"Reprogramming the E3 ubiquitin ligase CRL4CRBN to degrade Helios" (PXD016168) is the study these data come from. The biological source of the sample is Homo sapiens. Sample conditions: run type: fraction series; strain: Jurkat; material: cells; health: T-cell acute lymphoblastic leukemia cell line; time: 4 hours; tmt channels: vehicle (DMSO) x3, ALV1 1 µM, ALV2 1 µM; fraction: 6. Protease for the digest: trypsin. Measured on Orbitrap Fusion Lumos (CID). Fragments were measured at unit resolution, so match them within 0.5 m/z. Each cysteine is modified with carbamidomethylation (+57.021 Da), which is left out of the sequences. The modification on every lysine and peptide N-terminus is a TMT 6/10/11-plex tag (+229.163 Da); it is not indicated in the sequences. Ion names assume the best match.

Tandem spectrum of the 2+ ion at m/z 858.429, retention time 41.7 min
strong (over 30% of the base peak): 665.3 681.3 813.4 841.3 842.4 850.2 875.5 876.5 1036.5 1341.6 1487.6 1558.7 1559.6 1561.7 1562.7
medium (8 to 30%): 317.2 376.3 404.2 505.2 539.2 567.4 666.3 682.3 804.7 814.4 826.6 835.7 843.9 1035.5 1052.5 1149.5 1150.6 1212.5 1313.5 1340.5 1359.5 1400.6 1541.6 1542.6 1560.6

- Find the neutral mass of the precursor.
  That works out to 1714.843 Da: (m/z − 1.00728) × 2.

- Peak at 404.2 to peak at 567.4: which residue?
  Delta = 163.2; match: tyrosine (Y) (residue mass 163.1).

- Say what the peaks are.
  505.2 y2 +EK | 665.3 y3 +C | 875.5 y5 +PL | 1035.5 y6 +C | 1149.5 y7 +N | 317.2 b1 +S | 404.2 b2 +S | 567.4 b3 +Y | 681.3 b4 +N | 841.3 b5 +C | 1340.5 b9 | 539.2 a3 | 376.3 y1 or a2 | 850.2 p-17^2 | 666.3 y3 13C | 682.3 b4 13C

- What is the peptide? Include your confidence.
  SSYNCPLCEK
Chance of being right: 99%

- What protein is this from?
  Ras-responsive element-binding protein 1 (RREB1, Q92766), residues 64 to 73.

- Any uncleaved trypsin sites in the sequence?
  No missed cleavages.